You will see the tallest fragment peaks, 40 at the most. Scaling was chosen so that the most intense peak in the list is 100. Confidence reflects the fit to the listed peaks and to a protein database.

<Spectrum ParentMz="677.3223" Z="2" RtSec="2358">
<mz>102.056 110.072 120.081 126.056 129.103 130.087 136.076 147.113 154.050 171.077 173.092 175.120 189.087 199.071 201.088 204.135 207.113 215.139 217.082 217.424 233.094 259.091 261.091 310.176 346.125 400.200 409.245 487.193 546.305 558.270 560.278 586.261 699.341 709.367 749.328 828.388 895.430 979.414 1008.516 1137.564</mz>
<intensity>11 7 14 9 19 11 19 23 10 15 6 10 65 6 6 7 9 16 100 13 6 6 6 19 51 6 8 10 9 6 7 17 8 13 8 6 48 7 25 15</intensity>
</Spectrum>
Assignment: SEELGEYHVYK
Posterior probability: 0.99
Formula: C61H88N14O21; Calculated monoisotopic mass: 1352.6248 Da; Precursor error: +3.8 ppm; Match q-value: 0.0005; Protein match: Pancreatic secretory granule membrane major glycoprotein GP2 (Gp2, Q9D733); Protein's organism: Mus musculus; Specificity: one end was not made by the enzyme
Labelled peaks:
imm(E) 102.056
imm(H) 110.072
y1-H2O 129.103
y1-NH3 130.087
imm(Y) 136.076
y1 147.113
a2 189.087
b2-H2O 199.071
b2 217.082
EE internal 259.091
y2 310.176
b3 346.125
YHV internal 400.200
y3 409.245
GEYH internal 487.193
y4 546.305
y9-H2O 2+ 560.278
y5 709.367
y7 895.430
y8 1008.516
y9 1137.564

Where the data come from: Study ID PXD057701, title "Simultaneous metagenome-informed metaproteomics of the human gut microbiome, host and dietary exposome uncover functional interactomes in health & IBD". The study covers Homo sapiens and Mus musculus. Proteins were proteolysed with trypsin. MS/MS fragmentation: HCD.